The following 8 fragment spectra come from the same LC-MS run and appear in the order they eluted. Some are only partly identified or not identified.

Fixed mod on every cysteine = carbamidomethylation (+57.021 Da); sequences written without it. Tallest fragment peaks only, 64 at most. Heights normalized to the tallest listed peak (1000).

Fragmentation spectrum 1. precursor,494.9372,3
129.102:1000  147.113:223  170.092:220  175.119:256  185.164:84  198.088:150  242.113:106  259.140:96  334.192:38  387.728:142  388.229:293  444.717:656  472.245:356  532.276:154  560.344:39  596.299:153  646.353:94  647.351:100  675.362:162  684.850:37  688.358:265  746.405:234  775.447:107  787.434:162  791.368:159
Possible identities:
1) IKGCHVVGVAGGAEK via the M+1 peak - good, 90%
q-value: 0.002
Neutral mass: 1481.790 Da (M+1 peak)
Assignments:
y1-H2O: 129.102
y8: 688.358
y1: 147.113
y9: 787.434
y6: 532.276
b5: 596.299
y14^2+: 684.850

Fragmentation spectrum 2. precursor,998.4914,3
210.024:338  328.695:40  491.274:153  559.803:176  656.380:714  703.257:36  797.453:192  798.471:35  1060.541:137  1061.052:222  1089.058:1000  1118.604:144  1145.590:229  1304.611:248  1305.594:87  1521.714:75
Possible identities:
1) IGEDCQIGPNVQIYTADHPLDPEVRR via the M+1 peak - tentative, 60%
2) anything else - tentative, 40%
Neutral mass: 2992.452 Da (M+1 peak)
Assignments:
y19^2+: 1089.058
y5: 656.380
y20^2+: 1145.590
y18^2+ iso1: 1061.052
y9^2+: 559.803
y8^2+: 491.274
y9: 1118.604
y18^2+: 1060.541
y5^2+: 328.695
b6: 703.257

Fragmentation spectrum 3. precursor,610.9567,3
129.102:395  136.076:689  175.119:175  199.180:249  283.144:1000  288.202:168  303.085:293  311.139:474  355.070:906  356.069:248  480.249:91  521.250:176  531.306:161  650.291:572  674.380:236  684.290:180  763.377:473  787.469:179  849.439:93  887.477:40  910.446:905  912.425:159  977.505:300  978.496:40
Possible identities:
1) RFCYGMQGDALAWVR via the M+1 peak - fair, 75%
2) anything else - speculative, 25%
Neutral mass: 1829.848 Da (M+1 peak)
Assignments:
imm. Y: 136.076
b11^2+: 650.291
b5: 684.290
y1: 175.119
y4: 531.306
y8: 887.477

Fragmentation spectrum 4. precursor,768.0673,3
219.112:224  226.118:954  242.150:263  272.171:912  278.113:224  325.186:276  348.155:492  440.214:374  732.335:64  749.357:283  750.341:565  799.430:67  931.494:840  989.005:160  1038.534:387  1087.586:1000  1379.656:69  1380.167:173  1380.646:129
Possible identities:
1) PQVDPELFDRGQFQAELALK via the M+1 peak - tentative, 60%
2) anything else - tentative, 40%
Neutral mass: 2301.180 Da (M+1 peak)
Assignments:
b2: 226.118
y16^2+: 931.494
y18^2+: 1038.534
b4: 440.214
b3: 325.186
y17^2+: 989.005

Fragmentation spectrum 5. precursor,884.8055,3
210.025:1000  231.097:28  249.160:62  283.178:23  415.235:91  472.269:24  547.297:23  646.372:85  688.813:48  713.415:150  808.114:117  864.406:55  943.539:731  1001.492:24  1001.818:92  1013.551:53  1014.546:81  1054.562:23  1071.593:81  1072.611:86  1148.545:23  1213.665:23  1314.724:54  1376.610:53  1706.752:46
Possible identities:
1) DNPGKLDAWLAGVTTVDGKPGLEAVK via the M+1 peak - tentative, 55%
2) anything else - tentative, 45%
Neutral mass: 2651.395 Da (M+1 peak)
Assignments:
y7: 713.415
y24^3+: 808.114
y10 iso1: 1014.546
y13: 1314.724
y10: 1013.551
y12: 1213.665

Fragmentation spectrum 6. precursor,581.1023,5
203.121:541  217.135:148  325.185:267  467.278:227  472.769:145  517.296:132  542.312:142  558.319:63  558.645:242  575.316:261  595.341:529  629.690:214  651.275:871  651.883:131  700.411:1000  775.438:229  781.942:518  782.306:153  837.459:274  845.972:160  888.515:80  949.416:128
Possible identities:
1) MVPFAGYDMPVQYPLGVLKEHLHTR via the M+3 peak - fair, 80%
2) M[Oxidation]VPFAGFDMPVQYPLGVLKEHLHTR via the M+3 peak - speculative, 10%
Neutral mass: 2900.475 Da (M+3 peak)
Assignments under the best match:
y12^2+: 700.411
internal-PFAGYD: 651.275
a2: 203.121
y10^2+: 595.341
y13^2+: 781.942
y14-NH3^2+: 837.459
internal-PVQ: 325.185
y12^3+: 467.278
y16^3+: 629.690
y14^2+: 845.972
y8^2+: 517.296
y11^2+: 651.883
y9-NH3^2+: 558.319

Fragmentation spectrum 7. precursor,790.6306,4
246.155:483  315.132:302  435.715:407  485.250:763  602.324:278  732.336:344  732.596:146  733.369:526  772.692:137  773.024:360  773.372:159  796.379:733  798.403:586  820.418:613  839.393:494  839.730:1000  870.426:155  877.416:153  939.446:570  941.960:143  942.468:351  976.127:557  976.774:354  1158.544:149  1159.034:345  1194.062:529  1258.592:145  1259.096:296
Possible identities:
1) TIQGEIEAGNFDWRVDLEDVHMNIEAR via the M+2 peak - fair, 80%
2) TIQGEIEGGQFDWRVDLEDVHMNIEAR via the M+2 peak - speculative, 10%
Neutral mass: 3158.493 Da (M+2 peak)
Assignments under the best match:
y21^3+ iso1: 839.730
y8^2+: 485.250
y20^3+: 796.379
y20^2+: 1194.062
y6: 733.369
y21^3+: 839.393
y2: 246.155
y7^2+: 435.715
y19^3+ iso1: 773.024
y15^2+ iso1: 942.468
internal-QGE: 315.132
y21^2+ iso1: 1259.096
y5: 602.324
y7: 870.426
y19^2+: 1158.544
y21^2+: 1258.592
y15^2+: 941.960
y19^3+: 772.692

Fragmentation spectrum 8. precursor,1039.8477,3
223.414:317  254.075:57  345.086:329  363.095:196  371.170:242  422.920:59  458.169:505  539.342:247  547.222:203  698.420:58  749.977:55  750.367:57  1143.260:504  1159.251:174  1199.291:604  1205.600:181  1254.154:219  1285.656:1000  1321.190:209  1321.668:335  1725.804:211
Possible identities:
1) DCSLAPLCLPLSLNLEDM[Oxidation]DALDEIVKR via the M+1 peak - tentative, 60%
2) anything else - tentative, 40%
Neutral mass: 3116.521 Da (M+1 peak)
Assignments:
y22^2+: 1285.656
b4-H2O: 458.169
b3-H2O: 345.086
y23^2+: 1321.190
b5: 547.222
b3: 363.095
y10: 1205.600

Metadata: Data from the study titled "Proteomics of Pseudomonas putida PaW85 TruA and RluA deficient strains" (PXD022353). Origin (species): Pseudomonas putida KT2440. Sample conditions: strain: PaW85 (KT2440 isogenic); material: whole cells; genotype: truA deletion; medium: M9 glucose + casamino acids; time: mid-log phase. Peptides were produced with trypsin as the protease. Instrument used: LTQ Orbitrap XL.